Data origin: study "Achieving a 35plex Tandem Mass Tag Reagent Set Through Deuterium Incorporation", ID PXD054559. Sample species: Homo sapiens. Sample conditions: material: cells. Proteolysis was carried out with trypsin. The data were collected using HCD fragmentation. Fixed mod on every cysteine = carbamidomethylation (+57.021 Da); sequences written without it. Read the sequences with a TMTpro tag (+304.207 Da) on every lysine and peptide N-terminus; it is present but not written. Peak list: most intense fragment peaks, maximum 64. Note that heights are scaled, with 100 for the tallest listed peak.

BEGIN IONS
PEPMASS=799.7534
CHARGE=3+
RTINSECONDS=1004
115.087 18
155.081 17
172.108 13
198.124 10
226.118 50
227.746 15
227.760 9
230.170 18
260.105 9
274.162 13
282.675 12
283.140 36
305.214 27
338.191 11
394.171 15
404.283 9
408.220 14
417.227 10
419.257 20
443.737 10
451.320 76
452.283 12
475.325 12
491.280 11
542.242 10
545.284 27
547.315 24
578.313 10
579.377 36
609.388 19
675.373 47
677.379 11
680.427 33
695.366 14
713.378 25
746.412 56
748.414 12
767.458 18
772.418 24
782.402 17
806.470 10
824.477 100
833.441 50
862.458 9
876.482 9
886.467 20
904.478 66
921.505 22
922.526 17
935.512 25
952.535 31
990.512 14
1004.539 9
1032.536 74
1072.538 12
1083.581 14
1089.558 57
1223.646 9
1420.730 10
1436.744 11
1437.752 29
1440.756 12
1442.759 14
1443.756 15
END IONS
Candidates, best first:
1. NQQASAQGPQMQGSTQK | 0.99
Mods: only the fixed ones
Calculated monoisotopic mass: 2396.2364 Da
Cleavages seen: 15 of 16
Taxon: Homo sapiens
Matched peaks: 155.081 -> internal GP | 198.124 -> internal PQ-CO | 226.118 -> internal PQ | 260.105 -> internal QM | 283.140 -> internal QGP | 305.214 -> whole tag | 419.257 -> b1 | 451.320 -> y1 | 542.242 -> internal PQMQG | 547.315 -> b2 | 579.377 -> y2 | 675.373 -> b3 | 680.427 -> y3 | 746.412 -> b4 | 767.458 -> y4 | 806.470 -> y5-H2O | 824.477 -> y5 | 833.441 -> b5 | 876.482 -> a6 | 886.467 -> b6-H2O | 904.478 -> b6 | 935.512 -> y6-NH3 | 952.535 -> y6 | 1004.539 -> a7 | 1032.536 -> b7 | 1072.538 -> b8-NH3 | 1083.581 -> y7 | 1089.558 -> b8